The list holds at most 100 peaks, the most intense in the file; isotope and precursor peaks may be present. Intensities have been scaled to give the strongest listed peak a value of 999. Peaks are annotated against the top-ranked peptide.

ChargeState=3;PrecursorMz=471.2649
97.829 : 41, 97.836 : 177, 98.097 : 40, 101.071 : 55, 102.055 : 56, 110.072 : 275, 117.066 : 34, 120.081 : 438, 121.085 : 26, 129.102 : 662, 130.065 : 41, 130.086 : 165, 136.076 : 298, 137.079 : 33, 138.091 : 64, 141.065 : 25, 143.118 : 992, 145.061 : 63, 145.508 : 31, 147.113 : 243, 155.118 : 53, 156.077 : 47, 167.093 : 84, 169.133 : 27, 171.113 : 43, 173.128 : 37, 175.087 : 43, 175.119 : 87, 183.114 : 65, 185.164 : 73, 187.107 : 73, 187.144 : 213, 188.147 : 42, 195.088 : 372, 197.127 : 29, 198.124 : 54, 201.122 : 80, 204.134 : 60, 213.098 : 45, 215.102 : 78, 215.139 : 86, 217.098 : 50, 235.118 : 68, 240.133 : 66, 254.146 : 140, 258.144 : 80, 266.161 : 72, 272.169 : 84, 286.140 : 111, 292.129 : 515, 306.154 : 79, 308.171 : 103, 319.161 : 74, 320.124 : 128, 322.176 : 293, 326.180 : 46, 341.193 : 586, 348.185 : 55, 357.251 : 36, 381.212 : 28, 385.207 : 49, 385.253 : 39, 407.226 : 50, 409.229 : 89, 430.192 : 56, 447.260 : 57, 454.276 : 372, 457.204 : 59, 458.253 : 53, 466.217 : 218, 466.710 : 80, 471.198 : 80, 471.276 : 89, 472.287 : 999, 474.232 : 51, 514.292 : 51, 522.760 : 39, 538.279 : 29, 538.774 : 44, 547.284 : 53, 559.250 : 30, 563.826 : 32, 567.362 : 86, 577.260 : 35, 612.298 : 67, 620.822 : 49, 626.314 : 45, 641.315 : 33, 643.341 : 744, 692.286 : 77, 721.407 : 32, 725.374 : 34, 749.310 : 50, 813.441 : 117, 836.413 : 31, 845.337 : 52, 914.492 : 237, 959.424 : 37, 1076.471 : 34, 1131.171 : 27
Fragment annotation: 175.119: y1+ +R, 272.169: y2+ +P, 409.229: y3+ +H, 643.341: y5+ +PH, 322.176: y5++, 813.441: y7+ +GI, 407.226: y7++, 914.492: y8+ +T, 514.292: y9++ +L, 563.826: y10++ +V, 171.113: b1+ +[Carbamidomethyl]-I, 286.140: b2+ +D, 385.207: b3+ +V, 626.314: y5-NH3+, 143.118: a1+, 258.144: a2+, 110.072: H immonium
Ranked matches:
#1 [Carbamidomethyl]-IDVLTGIPHHPR | 45%
#2 ID[Carbamidomethyl]VLTGIPHHPR | 40%
#3 other | 15%
These differ only in where the modification sits.
Precursor neutral mass: 1410.773 Da

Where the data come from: The sample was sourced from Flavobacterium johnsoniae. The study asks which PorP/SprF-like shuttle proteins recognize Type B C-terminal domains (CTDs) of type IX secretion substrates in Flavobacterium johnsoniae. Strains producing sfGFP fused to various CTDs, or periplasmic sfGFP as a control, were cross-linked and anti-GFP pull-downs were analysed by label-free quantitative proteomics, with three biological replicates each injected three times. Enzyme: trypsin. MS instrument: Q Exactive Plus. Processing: isotope clusters collapsed and converted to charge 1; other peaks left as measured.